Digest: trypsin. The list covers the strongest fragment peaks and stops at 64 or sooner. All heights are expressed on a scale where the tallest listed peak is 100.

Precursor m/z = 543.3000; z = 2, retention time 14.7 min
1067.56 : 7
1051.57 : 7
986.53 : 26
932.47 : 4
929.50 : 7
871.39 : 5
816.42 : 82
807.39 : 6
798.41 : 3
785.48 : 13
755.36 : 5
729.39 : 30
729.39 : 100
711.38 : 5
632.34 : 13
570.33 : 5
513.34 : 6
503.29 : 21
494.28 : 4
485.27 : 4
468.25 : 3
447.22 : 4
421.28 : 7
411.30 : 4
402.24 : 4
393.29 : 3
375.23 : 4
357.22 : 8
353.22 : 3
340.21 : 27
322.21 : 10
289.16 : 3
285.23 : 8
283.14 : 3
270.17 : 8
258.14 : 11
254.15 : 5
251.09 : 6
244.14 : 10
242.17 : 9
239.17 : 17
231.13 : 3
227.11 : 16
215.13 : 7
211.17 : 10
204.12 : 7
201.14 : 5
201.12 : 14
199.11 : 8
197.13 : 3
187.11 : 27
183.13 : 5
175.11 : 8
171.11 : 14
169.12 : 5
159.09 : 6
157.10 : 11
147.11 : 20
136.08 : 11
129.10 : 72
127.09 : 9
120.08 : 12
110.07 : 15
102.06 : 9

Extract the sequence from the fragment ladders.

Precursor m/z = 543.3000, charge = 2+, neutral mass = 1084.585 Da.

y series | from C-terminus | start H2O + H+ (19.018):
y2 289.16: +270.14 = a gap consistent with N + R
y4 503.29: +214.13 = a gap consistent with L/I + T
y5 632.34: +129.05 = E
y6 729.39: +97.05 = P
y7 816.42: +87.03 = S
y8 929.50: +113.08 = L/I
y9 986.53: +57.03 = G
Step from the final y ion to the whole peptide (MH+): 99.06 = V

Reading from the N-terminal end, the b series starts at a proton (1.007):
b? 157.10: +156.09 = a gap consistent with R, or G + V
b? 357.22: +200.12 = a gap consistent with L/I + S, or T + V

That gives VGLSPE[214.13][270.14]; these steps do not settle the rest. Leu and Ile weigh the same, so both are written L.

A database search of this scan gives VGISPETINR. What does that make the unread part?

TI accounts for the 214.13 gap (calc. 214.132).
NR accounts for the 270.14 gap (calc. 270.144).
Calculated mass 1084.588 Da; observed 1084.585 Da.

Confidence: near certain, 99%
Identified fragments: 289.16 (y2); 503.29 (y4); 632.34 (y5); 729.39 (y6); 816.42 (y7); 929.50 (y8); 986.53 (y9); 157.10 (b2); 357.22 (b4); 711.38 (y6-H2O); 798.41 (y7-H2O); 129.10 (a2); 201.12 (int(IS)); 258.14 (int(GIS)); 102.06 (imm E)